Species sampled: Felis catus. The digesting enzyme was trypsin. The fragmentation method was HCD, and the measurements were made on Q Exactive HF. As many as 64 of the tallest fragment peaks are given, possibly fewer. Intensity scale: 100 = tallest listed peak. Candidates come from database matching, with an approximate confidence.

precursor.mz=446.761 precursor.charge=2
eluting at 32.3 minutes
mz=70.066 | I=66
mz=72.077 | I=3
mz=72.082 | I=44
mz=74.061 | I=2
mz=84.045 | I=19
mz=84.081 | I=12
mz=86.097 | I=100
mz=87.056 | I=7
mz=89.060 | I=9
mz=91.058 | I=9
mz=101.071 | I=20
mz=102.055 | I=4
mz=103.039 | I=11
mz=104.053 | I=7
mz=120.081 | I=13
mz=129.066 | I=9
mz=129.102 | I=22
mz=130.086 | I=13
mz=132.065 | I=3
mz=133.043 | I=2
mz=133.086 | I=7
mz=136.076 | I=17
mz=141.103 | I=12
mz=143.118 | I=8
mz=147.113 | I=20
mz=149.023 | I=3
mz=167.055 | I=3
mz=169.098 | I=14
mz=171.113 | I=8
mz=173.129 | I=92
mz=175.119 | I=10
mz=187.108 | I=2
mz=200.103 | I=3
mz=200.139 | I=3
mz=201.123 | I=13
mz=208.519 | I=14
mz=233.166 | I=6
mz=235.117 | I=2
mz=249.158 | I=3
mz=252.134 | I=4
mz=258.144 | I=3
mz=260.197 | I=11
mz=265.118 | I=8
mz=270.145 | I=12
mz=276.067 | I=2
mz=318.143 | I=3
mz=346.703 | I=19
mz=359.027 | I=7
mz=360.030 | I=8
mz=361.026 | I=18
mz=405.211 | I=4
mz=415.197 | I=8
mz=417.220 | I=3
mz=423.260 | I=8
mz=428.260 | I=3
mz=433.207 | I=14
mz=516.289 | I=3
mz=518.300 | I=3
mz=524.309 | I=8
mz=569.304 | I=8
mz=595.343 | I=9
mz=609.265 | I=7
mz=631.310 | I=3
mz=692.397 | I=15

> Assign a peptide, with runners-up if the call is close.
SLPATYIK (0.99)

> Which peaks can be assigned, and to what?
  70.066 imm. P
  74.061 imm. T
  84.081 imm. K-NH3
  86.097 imm. L/I
  129.102 y(1)-H2O
  130.086 y(1)-NH3
  136.076 imm. Y
  141.103 int. PA-CO
  147.113 y(1)
  169.098 int. PA
  173.129 a(2)
  201.123 b(2)
  252.134 int. PAT-H2O
  260.197 y(2)
  265.118 int. TY
  270.145 int. PAT
  346.703 y(6)++
  423.260 y(3)
  433.207 int. PATY
  524.309 y(4)
  595.343 y(5)
  692.397 y(6)

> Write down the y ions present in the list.
y1, y2, y3, y4, y5 and y6.

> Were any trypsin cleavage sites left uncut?
Zero.